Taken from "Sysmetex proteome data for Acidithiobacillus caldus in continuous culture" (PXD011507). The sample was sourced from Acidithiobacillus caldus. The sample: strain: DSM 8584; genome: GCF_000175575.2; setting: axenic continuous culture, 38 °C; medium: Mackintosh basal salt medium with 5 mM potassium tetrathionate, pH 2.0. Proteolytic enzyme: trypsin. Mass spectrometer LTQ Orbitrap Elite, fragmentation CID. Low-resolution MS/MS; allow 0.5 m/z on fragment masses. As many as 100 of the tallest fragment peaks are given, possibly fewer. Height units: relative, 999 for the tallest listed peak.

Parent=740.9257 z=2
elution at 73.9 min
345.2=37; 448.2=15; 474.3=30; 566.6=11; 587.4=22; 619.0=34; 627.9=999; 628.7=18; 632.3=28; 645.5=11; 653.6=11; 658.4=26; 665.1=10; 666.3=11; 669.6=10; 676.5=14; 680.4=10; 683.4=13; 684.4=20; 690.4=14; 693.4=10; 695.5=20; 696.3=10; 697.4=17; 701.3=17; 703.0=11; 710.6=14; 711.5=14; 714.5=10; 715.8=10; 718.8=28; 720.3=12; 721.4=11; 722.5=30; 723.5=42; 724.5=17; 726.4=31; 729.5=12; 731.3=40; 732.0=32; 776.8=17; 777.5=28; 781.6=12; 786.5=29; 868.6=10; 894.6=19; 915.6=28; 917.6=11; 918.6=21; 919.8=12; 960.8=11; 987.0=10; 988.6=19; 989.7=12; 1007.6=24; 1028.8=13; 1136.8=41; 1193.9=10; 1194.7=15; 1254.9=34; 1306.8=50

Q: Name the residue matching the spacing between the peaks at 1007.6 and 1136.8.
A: With a residue mass of 129.0, glutamate (E) matches the gap of 129.2.

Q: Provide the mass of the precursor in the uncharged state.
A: A neutral mass of 1479.837 Da follows from (m/z − 1.00728) × 2.

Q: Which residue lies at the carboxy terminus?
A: R, arginine.

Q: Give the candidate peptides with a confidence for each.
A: LLPEIEQALEGLR
Estimated probability: 99%
Lower-ranked matches: n/a

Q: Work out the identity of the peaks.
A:
y3+	345.2
y4+	474.3
y5+	587.4
y6+	658.4
y7+	786.5
y8+	915.6
y11++	627.9
b9+	1007.6
b10+	1136.8
b12+	1306.8
y11-H2O++	619.0
prec-H2O++	732.0

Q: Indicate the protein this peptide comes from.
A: Trigger factor (tig, A0A1E7YNJ0), residues 200 to 212 (other genes whose proteins hold it: 1).